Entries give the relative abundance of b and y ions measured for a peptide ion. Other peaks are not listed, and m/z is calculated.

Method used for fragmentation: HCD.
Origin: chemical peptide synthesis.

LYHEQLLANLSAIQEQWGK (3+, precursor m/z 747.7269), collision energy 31
mz=147.113 h=11 assignment=y1
mz=204.134 h=49 assignment=y2
mz=277.155 h=2 assignment=b2
mz=388.190 h=7 assignment=y6(2+)
mz=390.214 h=67 assignment=y3
mz=392.703 h=9 assignment=b6(2+)
mz=414.214 h=19 assignment=b3
mz=444.732 h=12 assignment=y7(2+)
mz=449.245 h=10 assignment=b7(2+)
mz=480.251 h=2 assignment=y8(2+)
mz=484.764 h=10 assignment=b8(2+)
mz=518.272 h=34 assignment=y4
mz=523.767 h=2 assignment=y9(2+)
mz=541.785 h=31 assignment=b9(2+)
mz=543.256 h=12 assignment=b4
mz=598.327 h=33 assignment=b10(2+)
mz=641.843 h=9 assignment=b11(2+)
mz=647.315 h=71 assignment=y5
mz=671.315 h=36 assignment=b5
mz=677.362 h=3 assignment=b12(2+)
mz=775.373 h=100 assignment=y6
mz=784.399 h=80 assignment=b6
mz=888.457 h=76 assignment=y7
mz=897.483 h=57 assignment=b7
mz=959.495 h=67 assignment=y8
mz=968.520 h=61 assignment=b8
mz=1046.526 h=100 assignment=y9
mz=1064.545 h=2 assignment=y18(2+)
mz=1082.563 h=68 assignment=b9
mz=1159.611 h=9 assignment=y10
mz=1195.647 h=12 assignment=b10
mz=1273.654 h=7 assignment=y11
mz=1282.679 h=4 assignment=b11
mz=1344.691 h=2 assignment=y12
mz=1353.716 h=6 assignment=b12
mz=1466.800 h=1 assignment=b13

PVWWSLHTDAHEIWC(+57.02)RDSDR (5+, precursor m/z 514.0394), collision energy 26
mz=175.119 h=20 assignment=y1
mz=197.128 h=36 assignment=b2
mz=404.672 h=4 assignment=y6(2+)
mz=444.216 h=4 assignment=b11(3+)
mz=458.539 h=8 assignment=y10(3+)
mz=482.218 h=68 assignment=y11(3+)
mz=487.230 h=8 assignment=b12(3+)
mz=497.712 h=32 assignment=y7(2+)
mz=554.254 h=76 assignment=y8(2+)
mz=561.772 h=16 assignment=b9(2+)
mz=597.291 h=4 assignment=b10(2+)
mz=599.929 h=64 assignment=y14(3+)
mz=618.775 h=64 assignment=y9(2+)
mz=637.624 h=8 assignment=y15(3+)
mz=656.319 h=8 assignment=b5
mz=665.820 h=4 assignment=b11(2+)
mz=666.634 h=80 assignment=y16(3+)
mz=722.823 h=16 assignment=y11(2+)
mz=728.661 h=100 assignment=y17(3+)
mz=780.336 h=8 assignment=y12(2+)
mz=790.687 h=20 assignment=y18(3+)
mz=830.860 h=28 assignment=y13(2+)
mz=899.390 h=8 assignment=y14(2+)

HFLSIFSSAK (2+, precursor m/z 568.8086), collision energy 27
mz=147.113 h=16 assignment=y1
mz=218.150 h=6 assignment=y2
mz=270.145 h=2 assignment=y5(2+)
mz=285.135 h=72 assignment=b2
mz=305.182 h=5 assignment=y3
mz=373.205 h=4 assignment=b6(2+)
mz=392.214 h=6 assignment=y4
mz=398.219 h=9 assignment=b3
mz=485.251 h=4 assignment=b4
mz=539.282 h=10 assignment=y5
mz=598.335 h=5 assignment=b5
mz=652.366 h=7 assignment=y6
mz=739.398 h=32 assignment=y7
mz=745.403 h=5 assignment=b6
mz=832.435 h=3 assignment=b7
mz=852.483 h=100 assignment=y8
mz=919.467 h=4 assignment=b8
mz=990.504 h=4 assignment=b9
mz=999.551 h=68 assignment=y9

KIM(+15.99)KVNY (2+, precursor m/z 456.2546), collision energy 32
mz=182.081 h=100 assignment=y1
mz=242.186 h=24 assignment=b2
mz=296.124 h=60 assignment=y2
mz=365.718 h=24 assignment=b6(2+)
mz=389.222 h=64 assignment=b3
mz=517.317 h=28 assignment=b4
mz=523.287 h=56 assignment=y4
mz=616.385 h=48 assignment=b5
mz=670.323 h=68 assignment=y5
mz=730.428 h=28 assignment=b6
mz=783.407 h=52 assignment=y6

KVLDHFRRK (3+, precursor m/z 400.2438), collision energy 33
mz=147.113 h=2 assignment=y1
mz=303.214 h=4 assignment=y2
mz=303.695 h=1 assignment=y4(2+)
mz=372.225 h=93 assignment=y5(2+)
mz=429.738 h=8 assignment=y6(2+)
mz=456.282 h=3 assignment=b4
mz=486.280 h=58 assignment=y7(2+)
mz=526.809 h=12 assignment=b8(2+)
mz=535.815 h=100 assignment=y8(2+)
mz=858.469 h=2 assignment=y6

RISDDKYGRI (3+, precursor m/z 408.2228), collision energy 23
mz=132.102 h=2 assignment=y1
mz=254.648 h=7 assignment=y4(2+)
mz=270.192 h=4 assignment=b2
mz=318.695 h=20 assignment=y5(2+)
mz=345.224 h=26 assignment=y3
mz=357.224 h=3 assignment=b3
mz=358.190 h=2 assignment=b6(2+)
mz=376.208 h=100 assignment=y6(2+)
mz=439.722 h=5 assignment=b7(2+)
mz=472.251 h=98 assignment=b4
mz=508.288 h=79 assignment=y4
mz=587.278 h=40 assignment=b5
mz=636.383 h=2 assignment=y5
mz=715.373 h=10 assignment=b6

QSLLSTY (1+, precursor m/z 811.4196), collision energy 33
mz=182.081 h=9 assignment=y1
mz=216.098 h=47 assignment=b2
mz=283.129 h=16 assignment=y2
mz=329.182 h=100 assignment=b3
mz=370.161 h=6 assignment=y3
mz=442.266 h=16 assignment=b4

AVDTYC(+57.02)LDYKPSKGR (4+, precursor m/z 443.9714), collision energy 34
mz=171.113 h=13 assignment=b2
mz=175.119 h=4 assignment=y1
mz=232.140 h=3 assignment=y2
mz=272.664 h=8 assignment=y5(2+)
mz=286.140 h=3 assignment=b3
mz=336.711 h=6 assignment=y6(2+)
mz=360.235 h=2 assignment=y3
mz=387.187 h=3 assignment=b4
mz=418.243 h=10 assignment=y7(2+)
mz=447.267 h=6 assignment=y4
mz=462.899 h=2 assignment=y11(3+)
mz=475.756 h=14 assignment=y8(2+)
mz=532.298 h=19 assignment=y9(2+)
mz=544.320 h=100 assignment=y5
mz=612.314 h=36 assignment=y10(2+)
mz=672.415 h=13 assignment=y6
mz=693.845 h=18 assignment=y11(2+)
mz=744.369 h=2 assignment=y12(2+)
mz=801.883 h=1 assignment=y13(2+)
mz=835.478 h=13 assignment=y7
mz=950.505 h=12 assignment=y8
mz=1063.589 h=6 assignment=y9
mz=1223.620 h=1 assignment=y10

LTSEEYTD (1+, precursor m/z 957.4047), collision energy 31
mz=215.139 h=100 assignment=b2
mz=235.092 h=83 assignment=y2
mz=398.156 h=42 assignment=y3
mz=431.214 h=70 assignment=b4
mz=560.256 h=95 assignment=b5

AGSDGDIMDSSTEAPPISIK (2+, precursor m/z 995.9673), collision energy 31
mz=129.066 h=2 assignment=b2
mz=147.113 h=5 assignment=y1
mz=216.098 h=2 assignment=b3
mz=260.197 h=3 assignment=y2
mz=331.125 h=5 assignment=b4
mz=347.229 h=14 assignment=y3
mz=388.146 h=2 assignment=b5
mz=460.313 h=1 assignment=y4
mz=503.173 h=17 assignment=b6
mz=557.366 h=10 assignment=y5
mz=616.257 h=9 assignment=b7
mz=654.419 h=100 assignment=y6
mz=725.456 h=19 assignment=y7
mz=747.298 h=4 assignment=b8
mz=854.498 h=5 assignment=y8
mz=862.325 h=4 assignment=b9
mz=949.357 h=2 assignment=b10
mz=955.546 h=9 assignment=y9
mz=1042.578 h=12 assignment=y10
mz=1129.610 h=17 assignment=y11
mz=1244.637 h=26 assignment=y12
mz=1266.479 h=1 assignment=b13
mz=1337.516 h=3 assignment=b14
mz=1375.677 h=30 assignment=y13
mz=1488.761 h=6 assignment=y14
mz=1603.788 h=2 assignment=y15